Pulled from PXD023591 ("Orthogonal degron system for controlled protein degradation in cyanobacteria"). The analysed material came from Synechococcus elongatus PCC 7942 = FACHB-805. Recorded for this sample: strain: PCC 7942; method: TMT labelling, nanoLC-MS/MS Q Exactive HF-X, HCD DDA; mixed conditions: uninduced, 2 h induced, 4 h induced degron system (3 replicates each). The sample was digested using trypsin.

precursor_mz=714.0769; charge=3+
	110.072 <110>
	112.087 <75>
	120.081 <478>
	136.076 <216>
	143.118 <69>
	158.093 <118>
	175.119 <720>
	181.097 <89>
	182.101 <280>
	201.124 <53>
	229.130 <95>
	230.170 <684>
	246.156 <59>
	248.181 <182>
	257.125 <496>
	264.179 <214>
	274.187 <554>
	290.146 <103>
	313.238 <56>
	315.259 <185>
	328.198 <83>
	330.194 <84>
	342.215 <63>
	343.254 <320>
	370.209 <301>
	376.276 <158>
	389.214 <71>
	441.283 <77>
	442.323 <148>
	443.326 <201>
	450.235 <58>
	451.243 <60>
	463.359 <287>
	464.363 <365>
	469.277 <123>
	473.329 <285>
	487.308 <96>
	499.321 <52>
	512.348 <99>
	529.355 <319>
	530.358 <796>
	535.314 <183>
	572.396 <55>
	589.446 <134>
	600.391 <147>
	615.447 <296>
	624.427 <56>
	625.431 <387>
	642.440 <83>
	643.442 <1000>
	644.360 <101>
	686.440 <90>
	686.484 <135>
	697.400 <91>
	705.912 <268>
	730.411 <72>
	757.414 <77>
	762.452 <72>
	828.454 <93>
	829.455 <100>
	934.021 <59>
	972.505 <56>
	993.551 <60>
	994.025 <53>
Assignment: (+229.16)-ILVRENDLLDLLDDVR (fairly high)
Modified residues: a TMT 6/10/11-plex tag on the N-terminus
Formula: C91[13C]4H163N24[15N]O30
Calculated mass: 2139.2102 Da
Precursor mass error: -0.6 ppm
Bond coverage: 7 of 15
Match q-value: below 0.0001
Order not shown by the fragments: L2-D7, L8-D10, L12-D13
Ions assigned:
  112.087 imm. R-NH3
  158.093 y1-NH3
  175.119 y1
  230.170 whole tag
  274.187 y2
  315.259 a1
  343.254 b1
  389.214 y3
  535.314 b7++
  697.400 b10-NH3++
  705.912 b10++
  730.411 y6
  762.452 b11++
  934.021 b14++